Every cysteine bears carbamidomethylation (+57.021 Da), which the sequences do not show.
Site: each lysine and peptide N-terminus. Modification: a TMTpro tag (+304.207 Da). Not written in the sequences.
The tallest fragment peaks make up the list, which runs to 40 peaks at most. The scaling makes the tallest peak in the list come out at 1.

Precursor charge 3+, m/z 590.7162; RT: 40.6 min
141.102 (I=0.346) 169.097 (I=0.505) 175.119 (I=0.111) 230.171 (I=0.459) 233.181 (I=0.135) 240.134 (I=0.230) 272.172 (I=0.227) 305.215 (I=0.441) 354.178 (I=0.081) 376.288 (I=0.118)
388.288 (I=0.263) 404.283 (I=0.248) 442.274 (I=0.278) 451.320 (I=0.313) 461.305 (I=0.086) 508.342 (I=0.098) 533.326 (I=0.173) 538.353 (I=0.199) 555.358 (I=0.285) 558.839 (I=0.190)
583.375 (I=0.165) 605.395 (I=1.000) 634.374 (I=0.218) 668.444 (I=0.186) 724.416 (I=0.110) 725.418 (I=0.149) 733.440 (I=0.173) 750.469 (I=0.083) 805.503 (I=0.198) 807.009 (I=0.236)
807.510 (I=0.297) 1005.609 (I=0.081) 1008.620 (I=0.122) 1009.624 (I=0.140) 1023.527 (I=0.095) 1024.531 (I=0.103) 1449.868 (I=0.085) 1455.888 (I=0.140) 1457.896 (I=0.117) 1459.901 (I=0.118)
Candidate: VETVKPGK [confident, 99%]
Chemical formula: C62[13C]21H143N13[15N]6O21
Monoisotopic mass: 1769.1233 Da
Mass error: +2.0 ppm
Explained intensity: 34%
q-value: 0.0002
Taxon: Homo sapiens
Order not shown by the fragments: none
Peak assignments:
ion	m/z
y1	451.320
y2	508.342
y3	605.395
b1	404.283
b2	533.326
b3	634.374
b4	733.440
b5(2+)	583.375
a1	376.288
tag ion	305.215

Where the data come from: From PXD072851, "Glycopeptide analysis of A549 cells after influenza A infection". Experimental condition: organism: Homo sapiens; influenza A virus; strain: A549; material: cells; fraction: F14. Protein digestion was performed with trypsin. Fragmentation | HCD.